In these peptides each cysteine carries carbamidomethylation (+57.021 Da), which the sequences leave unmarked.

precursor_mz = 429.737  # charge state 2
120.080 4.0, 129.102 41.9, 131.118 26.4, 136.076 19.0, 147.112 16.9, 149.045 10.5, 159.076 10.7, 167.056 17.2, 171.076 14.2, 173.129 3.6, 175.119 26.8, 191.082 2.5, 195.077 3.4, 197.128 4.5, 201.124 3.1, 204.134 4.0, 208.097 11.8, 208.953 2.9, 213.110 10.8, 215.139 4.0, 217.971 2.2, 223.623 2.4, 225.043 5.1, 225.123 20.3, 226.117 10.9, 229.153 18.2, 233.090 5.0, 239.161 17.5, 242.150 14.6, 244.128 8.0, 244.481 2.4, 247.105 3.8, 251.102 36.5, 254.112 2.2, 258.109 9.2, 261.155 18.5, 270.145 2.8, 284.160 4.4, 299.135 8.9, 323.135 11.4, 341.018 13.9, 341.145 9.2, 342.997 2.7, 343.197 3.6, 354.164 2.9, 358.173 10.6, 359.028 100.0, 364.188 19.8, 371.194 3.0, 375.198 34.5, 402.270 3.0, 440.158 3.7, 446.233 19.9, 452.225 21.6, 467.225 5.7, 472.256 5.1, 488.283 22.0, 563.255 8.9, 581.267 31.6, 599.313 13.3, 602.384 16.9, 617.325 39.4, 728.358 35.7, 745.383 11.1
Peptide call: IQEINNK
Match confidence: firm, 99%
Modifications: none
Monoisotopic mass: 857.4607 Da
Explained intensity: 36%
Measured neutral mass: 857.459 Da
Ion assignments: 129.10 is y1-H2O; 617.33 is y5; 728.36 is y6-NH3; 375.20 is y3; 488.28 is y4; 225.12 is b2-NH3; 364.19 is y6-H2O 2+; 261.16 is y2; 147.11 is y1; 242.15 is b2; 599.31 is y5-H2O; 745.38 is y6; 358.17 is y3-NH3; 244.13 is y2-NH3; 343.20 is a3; 371.19 is b3; 354.16 is b3-NH3

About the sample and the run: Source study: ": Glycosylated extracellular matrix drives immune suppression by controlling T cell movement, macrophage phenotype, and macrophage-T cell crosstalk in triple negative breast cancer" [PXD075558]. The sample was prepared from Homo sapiens. Proteolysis was carried out with trypsin. Spectra were acquired on Q Exactive.